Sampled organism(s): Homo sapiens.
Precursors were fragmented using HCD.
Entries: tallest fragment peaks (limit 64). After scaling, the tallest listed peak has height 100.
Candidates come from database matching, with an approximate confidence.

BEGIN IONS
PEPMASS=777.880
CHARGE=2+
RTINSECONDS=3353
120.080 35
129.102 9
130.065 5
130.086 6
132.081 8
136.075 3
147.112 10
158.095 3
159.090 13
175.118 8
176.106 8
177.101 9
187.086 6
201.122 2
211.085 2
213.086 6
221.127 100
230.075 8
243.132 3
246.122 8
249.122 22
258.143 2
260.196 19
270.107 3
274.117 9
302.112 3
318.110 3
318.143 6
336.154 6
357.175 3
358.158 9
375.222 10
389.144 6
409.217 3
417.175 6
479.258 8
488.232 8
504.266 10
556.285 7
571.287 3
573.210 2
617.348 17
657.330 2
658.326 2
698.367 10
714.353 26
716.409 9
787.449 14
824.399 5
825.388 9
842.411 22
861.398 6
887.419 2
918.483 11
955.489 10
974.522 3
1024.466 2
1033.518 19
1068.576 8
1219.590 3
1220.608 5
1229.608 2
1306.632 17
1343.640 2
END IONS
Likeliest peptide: TFSWDMAVLEDIK (confidence 0.90)
Modifications: none
Chemical formula: C71H107N15O22S
Bonds covered: 11 of 12
Measured neutral mass: 1553.745 Da
Stretches of unproven order: T1-F2
Fragment annotation:
  147.112 y1
  260.196 y2
  375.222 y3
  504.266 y4
  617.348 y5
  716.409 y6
  787.449 y7
  918.483 y8
  1033.518 y9
  1219.590 y10
  1306.632 y11
  249.122 b2
  336.154 b3
  129.102 y1-H2O
  130.086 y1-NH3
  318.143 b3-H2O
  221.127 a2
  243.132 int. LE
  246.122 int. SW-CO
  274.117 int. SW
  302.112 int. WD
  318.110 int. DMA
  358.158 int. LED
  389.144 int. SWD
  417.175 int. DMAV
  120.080 imm. F
  159.090 imm. W